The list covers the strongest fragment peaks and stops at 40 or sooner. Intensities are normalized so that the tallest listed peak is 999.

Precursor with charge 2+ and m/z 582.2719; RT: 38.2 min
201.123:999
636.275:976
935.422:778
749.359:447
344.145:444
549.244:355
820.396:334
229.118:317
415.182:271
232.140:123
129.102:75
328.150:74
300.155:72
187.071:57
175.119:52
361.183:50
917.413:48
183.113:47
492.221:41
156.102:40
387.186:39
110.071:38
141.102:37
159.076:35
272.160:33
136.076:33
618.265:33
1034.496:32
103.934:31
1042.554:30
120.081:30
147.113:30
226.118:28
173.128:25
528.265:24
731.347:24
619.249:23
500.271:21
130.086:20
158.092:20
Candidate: N(+0.98)IDALSGMEGR (prob. 0.98)
Modifications: deamidation on N1
Elemental formula: C46H78N14O19S
Calculated monoisotopic mass: 1162.5288 Da
Bonds covered: 9 of 10
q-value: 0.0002
Protein: Troponin I, cardiac muscle (TNNI3, P19429)
Protein positions: 194-204
Taxon: Homo sapiens
Order taken from the database: N1-I2
Fragment annotation: [(201.12, "a(2)"), (636.28, "y(6)"), (935.42, "y(9)"), (749.36, "y(7)"), (344.15, "b(3)"), (549.24, "y(5)"), (820.40, "y(8)"), (229.12, "b(2)"), (415.18, "b(4)"), (232.14, "y(2)"), (300.16, "internal IDA"), (187.07, "internal DA"), (175.12, "y(1)"), (361.18, "y(3)"), (917.41, "y(9)-H2O"), (492.22, "y(4)"), (387.19, "a(4)"), (159.08, "internal DA-CO"), (272.16, "internal ALS"), (618.27, "y(6)-H2O"), (528.27, "b(5)"), (731.35, "y(7)-H2O"), (619.25, "y(6)-NH3"), (500.27, "a(5)"), (158.09, "y(1)-NH3")]

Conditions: The sample was obtained from Homo sapiens. Experimental condition: material: right atrium biopsy; clinical group: mitral valve regurgitation; fraction: 4. The enzyme used for digestion was trypsin. Instrument = Q Exactive; fragmentation = HCD.